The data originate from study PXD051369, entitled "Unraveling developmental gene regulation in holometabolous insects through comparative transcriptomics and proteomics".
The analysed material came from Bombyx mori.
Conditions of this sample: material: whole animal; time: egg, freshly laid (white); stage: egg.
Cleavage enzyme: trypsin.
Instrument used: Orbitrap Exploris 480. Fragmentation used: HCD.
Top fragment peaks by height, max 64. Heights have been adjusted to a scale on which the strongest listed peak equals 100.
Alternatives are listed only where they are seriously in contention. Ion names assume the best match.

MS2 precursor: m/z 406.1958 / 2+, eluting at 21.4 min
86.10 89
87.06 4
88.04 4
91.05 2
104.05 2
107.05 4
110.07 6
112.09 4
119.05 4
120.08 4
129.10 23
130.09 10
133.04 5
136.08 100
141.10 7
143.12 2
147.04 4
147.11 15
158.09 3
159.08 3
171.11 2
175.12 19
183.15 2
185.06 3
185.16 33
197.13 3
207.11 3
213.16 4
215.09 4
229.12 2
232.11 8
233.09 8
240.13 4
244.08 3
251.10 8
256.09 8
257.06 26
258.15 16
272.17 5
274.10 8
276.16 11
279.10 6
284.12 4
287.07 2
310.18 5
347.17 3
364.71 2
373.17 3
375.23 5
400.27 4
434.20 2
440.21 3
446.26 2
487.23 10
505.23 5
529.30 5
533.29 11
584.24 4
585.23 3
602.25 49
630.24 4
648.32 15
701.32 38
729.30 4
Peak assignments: [(147.11, "y(1) +K"), (375.23, "y(3) +EV"), (446.26, "y(4) +A"), (648.32, "y(6) +SD"), (251.10, "b(2) +YS"), (129.10, "y(1)-H2O"), (130.09, "y(1)-NH3"), (233.09, "b(2)-H2O"), (256.09, "int SDA-H2O"), (274.10, "int SDA"), (88.04, "immonium D"), (136.08, "immonium Y")]
Hits:
1) YSDAEVK: likely
2) YSDAVEK: long shot
The peaks leave doubt about the order of one residue pair.